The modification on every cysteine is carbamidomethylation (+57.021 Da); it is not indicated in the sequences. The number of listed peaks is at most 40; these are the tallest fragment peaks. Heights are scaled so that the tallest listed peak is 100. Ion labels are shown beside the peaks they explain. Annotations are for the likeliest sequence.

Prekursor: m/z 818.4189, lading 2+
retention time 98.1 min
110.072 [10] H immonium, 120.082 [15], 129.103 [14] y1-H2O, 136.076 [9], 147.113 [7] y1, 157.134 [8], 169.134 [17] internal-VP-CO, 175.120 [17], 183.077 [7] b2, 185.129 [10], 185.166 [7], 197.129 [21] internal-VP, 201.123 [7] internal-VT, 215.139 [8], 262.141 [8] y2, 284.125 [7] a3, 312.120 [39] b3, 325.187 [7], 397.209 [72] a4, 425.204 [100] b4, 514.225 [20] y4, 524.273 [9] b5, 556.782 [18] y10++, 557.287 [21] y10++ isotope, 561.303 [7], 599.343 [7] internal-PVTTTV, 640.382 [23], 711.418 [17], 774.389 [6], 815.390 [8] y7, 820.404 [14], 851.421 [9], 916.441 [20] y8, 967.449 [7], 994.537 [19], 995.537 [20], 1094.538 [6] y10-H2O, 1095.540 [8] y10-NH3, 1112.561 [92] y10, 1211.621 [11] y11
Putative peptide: [Gln->pyro-Glu]-QAEIVPVTTTVHDDK
Probability: 0.99
Mods: cyclisation to pyroglutamate on the N-terminus
Theoretical neutral mass: 1634.8152 Da
Matched intensity: 72%
Bonds covered: 9 of 14
Protein's organism: Homo sapiens
Observed mass: 1634.823 Da
Order taken from the database: Q1-A2, P6-V7, T9-V11, H12-D13

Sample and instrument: Material from Homo sapiens was analysed. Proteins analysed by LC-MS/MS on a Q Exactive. The sample: method: Q Exactive, LC-MS/MS. The method of fragmentation was HCD.